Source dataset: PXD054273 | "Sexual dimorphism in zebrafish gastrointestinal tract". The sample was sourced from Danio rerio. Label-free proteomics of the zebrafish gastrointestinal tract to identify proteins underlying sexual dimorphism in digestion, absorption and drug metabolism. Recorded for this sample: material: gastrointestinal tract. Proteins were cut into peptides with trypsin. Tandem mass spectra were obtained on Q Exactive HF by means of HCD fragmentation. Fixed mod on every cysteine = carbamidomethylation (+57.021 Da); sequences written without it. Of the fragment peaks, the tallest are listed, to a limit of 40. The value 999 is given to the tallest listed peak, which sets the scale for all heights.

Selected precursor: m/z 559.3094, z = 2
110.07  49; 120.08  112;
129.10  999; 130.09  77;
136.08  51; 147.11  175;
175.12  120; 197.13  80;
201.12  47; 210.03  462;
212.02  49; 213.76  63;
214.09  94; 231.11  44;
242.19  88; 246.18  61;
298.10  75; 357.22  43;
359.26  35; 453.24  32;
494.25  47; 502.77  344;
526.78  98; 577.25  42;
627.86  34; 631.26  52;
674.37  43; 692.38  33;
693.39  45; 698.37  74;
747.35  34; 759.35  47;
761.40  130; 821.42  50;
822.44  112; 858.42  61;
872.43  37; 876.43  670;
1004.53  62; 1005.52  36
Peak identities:
m/z 129.10: y1-H2O
m/z 130.09: y1-NH3
m/z 147.11: y1
m/z 242.19: b2
m/z 246.18: y2
m/z 357.22: b3
m/z 359.26: y3
m/z 494.25: y9-NH3++
m/z 502.77: y9++
m/z 674.37: y6
m/z 759.35: b7
m/z 761.40: y7
m/z 858.42: y8-H2O
m/z 872.43: b8
m/z 876.43: y8
m/z 1004.53: y9
Peptide candidates:
- IKDSGEELVK	99%
Modifications: none; Monoisotopic mass: 1116.6027 Da; Intensity explained: 61%; Bond coverage: 7 of 9; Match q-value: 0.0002; Protein: Peroxisomal multifunctional enzyme type 2 (hsd17b4, Q8AYH1); Position in protein: 626-635; Measured neutral mass: 1116.604 Da